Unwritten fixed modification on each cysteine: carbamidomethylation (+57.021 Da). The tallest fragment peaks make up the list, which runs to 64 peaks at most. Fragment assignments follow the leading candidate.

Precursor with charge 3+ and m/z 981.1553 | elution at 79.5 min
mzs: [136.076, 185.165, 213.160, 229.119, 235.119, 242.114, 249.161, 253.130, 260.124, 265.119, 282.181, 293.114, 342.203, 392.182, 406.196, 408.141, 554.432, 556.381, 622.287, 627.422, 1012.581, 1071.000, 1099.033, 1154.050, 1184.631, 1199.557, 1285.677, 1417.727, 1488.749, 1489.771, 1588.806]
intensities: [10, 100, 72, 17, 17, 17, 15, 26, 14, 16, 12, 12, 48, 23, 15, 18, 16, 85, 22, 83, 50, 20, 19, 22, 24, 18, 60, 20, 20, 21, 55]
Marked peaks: 556.381 is y5+, 627.422 is y6+ +A, 1012.581 is y10+, 1184.631 is y12+ +GD, 1285.677 is y13+ +T, 1588.806 is y16+ +TAM, 213.160 is b2+ +IV, 342.203 is b3+ +E, 1154.050 is y22-NH3++, 185.165 is a2+, 229.119 is int VE, 265.119 is int EY-CO, 282.181 is int PAL, 293.114 is int EY, 392.182 is int VEY, 406.196 is int EYL, 408.141 is int YDE, 136.076 is immonium Y
Best candidate: IVEYLQSYDEITAMTGDGVNDAPALKK
Estimated probability: 90%
Modified residues: none
Chemical formula: C129H205N31O45S
Calculated mass: 2940.4427 Da
Precursor mass error: +0.5 ppm
Bonds covered: 8 of 26
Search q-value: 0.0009
Protein: Sarcoplasmic/endoplasmic reticulum calcium ATPase 1 (Atp2a1, Q8R429)
Organism: Mus musculus
Neutral mass: 2940.444 Da
Order not fixed by the main ion series: I1-V2, Y4-I11, T12-M14, G16-D17, G18-D21, P23-K27

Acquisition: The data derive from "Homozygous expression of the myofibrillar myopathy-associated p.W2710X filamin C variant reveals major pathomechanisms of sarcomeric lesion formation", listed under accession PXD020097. The biological source of the sample is Mus musculus. Recorded for this sample: material: soleus muscle fiber sarcoplasm, laser-microdissected; extract: tryptic digest. Digestion protease: trypsin. Measured on Q Exactive.